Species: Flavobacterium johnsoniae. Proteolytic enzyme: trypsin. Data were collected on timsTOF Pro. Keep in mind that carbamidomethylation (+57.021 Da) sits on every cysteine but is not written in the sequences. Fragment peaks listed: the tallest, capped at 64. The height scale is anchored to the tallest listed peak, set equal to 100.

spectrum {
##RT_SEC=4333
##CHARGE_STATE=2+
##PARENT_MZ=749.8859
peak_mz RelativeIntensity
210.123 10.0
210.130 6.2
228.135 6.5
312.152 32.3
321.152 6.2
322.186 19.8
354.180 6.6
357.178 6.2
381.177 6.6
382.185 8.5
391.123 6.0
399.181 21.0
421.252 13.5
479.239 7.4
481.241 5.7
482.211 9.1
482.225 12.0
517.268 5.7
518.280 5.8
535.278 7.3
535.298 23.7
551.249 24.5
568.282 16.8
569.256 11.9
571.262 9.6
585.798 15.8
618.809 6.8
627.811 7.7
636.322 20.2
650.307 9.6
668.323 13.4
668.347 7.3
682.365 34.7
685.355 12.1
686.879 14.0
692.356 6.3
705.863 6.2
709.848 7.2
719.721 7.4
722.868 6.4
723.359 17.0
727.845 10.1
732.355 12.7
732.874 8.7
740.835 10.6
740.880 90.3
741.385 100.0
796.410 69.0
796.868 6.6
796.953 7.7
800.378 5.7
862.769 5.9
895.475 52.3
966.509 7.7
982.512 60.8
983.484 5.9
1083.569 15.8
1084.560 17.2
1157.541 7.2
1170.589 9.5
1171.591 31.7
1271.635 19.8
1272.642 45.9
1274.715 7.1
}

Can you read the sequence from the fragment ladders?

Precursor neutral mass is 1497.757 Da (m/z 749.8859, charge state 2+).

The y-ion series, read from the C-terminus, with a start of 19.018 (water plus a proton):
y2 322.186: +303.168 = possibly F + R
y3 421.252: +99.066 = V
y4 535.298: +114.046 = N
y5 682.365: +147.067 = F
y6 796.410: +114.045 = N
y7 895.475: +99.065 = V
y8 982.512: +87.037 = S
y9 1083.569: +101.057 = T
y10 1170.589: +87.020 = S
y11 1271.635: +101.046 = T
MH+ exceeds the last y ion by 227.13, corresponding to possibly A + R, or L/I + N, or Q + V

Beginning at a proton (1.007), read the b ions from the N-terminus:
b2 228.135: +227.128 = possibly A + R, or L/I + N, or Q + V
b? 517.268: +289.133 = a gap that this step does not resolve

From these steps alone: [gap 227.128]TSTSVNFNV[gap 303.168].

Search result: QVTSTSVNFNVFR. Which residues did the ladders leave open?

227.128 Da is QV, whose residues add up to 227.127.
303.168 Da is FR, whose residues add up to 303.170.
The peptide's calculated mass is 1497.758 Da.

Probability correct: 99%
Peak labels:
b(2)-H2O	210.123
b(2)	228.135
b(3)-NH3	312.152
y(2)	322.186
b(4)-NH3	399.181
y(3)	421.252
b(5)	517.268
y(4)	535.298
y(10)++	585.798
y(11)-NH3++	627.811
y(11)++	636.322
y(5)	682.365
b(7)-H2O	685.355
p-H2O++	740.880
p-H2O++ isotope	741.385
y(6)	796.410
b(8)-NH3	800.378
y(7)	895.475
y(8)	982.512
y(9)	1083.569
y(10)	1170.589
y(11)	1271.635